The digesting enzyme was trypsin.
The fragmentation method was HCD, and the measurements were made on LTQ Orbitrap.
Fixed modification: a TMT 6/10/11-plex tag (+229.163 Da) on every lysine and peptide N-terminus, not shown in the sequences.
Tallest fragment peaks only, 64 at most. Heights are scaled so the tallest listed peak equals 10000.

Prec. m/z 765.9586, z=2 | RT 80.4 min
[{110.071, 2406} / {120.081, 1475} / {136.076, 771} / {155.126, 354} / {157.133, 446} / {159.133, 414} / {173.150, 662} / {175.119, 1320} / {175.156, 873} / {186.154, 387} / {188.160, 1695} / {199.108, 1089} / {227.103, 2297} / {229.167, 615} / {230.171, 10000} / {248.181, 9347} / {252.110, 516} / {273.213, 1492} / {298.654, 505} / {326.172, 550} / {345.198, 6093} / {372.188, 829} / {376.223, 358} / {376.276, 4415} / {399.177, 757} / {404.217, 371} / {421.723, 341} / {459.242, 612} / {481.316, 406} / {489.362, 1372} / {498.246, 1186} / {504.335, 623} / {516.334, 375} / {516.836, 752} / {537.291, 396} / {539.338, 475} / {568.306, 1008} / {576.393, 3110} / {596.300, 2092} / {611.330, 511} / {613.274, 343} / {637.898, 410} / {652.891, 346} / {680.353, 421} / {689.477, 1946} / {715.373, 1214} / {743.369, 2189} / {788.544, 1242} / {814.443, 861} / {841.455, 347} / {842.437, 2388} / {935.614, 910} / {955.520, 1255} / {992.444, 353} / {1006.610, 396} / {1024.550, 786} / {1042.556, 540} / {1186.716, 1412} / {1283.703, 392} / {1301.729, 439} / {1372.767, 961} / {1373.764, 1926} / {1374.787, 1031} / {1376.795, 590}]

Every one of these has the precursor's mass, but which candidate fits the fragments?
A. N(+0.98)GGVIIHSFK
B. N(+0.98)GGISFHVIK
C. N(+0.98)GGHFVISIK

Choose C, N(+0.98)GGHFVISIK.

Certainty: 0.99
Interpreted peaks: {"110.07": "immonium H", "120.08": "immonium F", "230.17": "whole tag", "252.11": "int GGH", "345.20": "b1", "372.19": "b5++", "376.28": "y1", "399.18": "int GGHF", "421.72": "b6++", "459.24": "b3", "489.36": "y2", "568.31": "a4", "576.39": "y3", "596.30": "b4", "689.48": "y4", "715.37": "a5", "743.37": "b5", "788.54": "y5", "814.44": "a6", "842.44": "b6", "935.61": "y6", "955.52": "b7", "1024.55": "b8-H2O", "1042.56": "b8", "1186.72": "y9"}